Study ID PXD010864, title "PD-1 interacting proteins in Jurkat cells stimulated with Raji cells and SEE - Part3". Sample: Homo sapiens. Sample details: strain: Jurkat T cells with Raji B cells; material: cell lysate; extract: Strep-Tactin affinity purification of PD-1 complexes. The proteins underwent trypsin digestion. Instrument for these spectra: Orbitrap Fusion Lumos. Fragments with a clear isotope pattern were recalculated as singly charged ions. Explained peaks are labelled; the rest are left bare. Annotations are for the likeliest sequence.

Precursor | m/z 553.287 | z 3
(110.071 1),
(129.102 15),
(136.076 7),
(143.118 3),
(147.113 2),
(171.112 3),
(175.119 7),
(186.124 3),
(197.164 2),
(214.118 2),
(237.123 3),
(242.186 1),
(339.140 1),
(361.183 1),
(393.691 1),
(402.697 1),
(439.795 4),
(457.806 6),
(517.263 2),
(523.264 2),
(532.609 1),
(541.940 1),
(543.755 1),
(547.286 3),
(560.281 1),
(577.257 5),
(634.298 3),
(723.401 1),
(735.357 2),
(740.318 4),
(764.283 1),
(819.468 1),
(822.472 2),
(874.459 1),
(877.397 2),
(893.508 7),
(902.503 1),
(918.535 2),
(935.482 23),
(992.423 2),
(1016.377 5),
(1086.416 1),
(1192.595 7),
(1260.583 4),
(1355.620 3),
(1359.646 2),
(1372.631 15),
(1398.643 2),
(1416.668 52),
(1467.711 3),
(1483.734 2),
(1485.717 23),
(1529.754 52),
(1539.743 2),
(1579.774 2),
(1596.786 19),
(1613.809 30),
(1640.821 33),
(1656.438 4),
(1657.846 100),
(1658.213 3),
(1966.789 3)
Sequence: not identified
Precursor neutral mass: 1656.839 Da